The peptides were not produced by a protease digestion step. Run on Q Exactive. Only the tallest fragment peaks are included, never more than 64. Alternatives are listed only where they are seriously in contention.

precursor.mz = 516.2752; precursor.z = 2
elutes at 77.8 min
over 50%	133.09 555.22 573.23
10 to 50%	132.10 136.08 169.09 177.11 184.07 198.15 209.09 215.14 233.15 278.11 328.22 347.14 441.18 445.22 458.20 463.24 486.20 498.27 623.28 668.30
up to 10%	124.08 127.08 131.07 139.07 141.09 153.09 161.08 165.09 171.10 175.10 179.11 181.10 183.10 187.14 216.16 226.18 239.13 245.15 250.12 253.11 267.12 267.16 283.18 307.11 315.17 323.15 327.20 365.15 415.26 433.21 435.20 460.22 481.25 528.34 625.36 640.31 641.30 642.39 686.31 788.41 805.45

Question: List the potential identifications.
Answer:
1. (pyro)-QPYNSLLTL (0.99)

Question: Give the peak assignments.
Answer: 555.22 b5-H2O, 573.23 b5, 132.10 y1, 233.15 y2, 668.30 b6-H2O, 486.20 b4, 136.08 imm Y, 209.09 b2, 278.11 int YN, 215.14 y2-H2O, 328.22 y3-H2O, 347.14 int YNS-H2O, 458.20 a4, 181.10 a2, 686.31 b6, 365.15 int YNS, 250.12 int YN-CO, 315.17 int NSL, 528.34 y5-H2O, 805.45 y7-H2O, 415.26 int SLLT, 642.39 y6-H2O

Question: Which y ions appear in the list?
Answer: y1 and y2.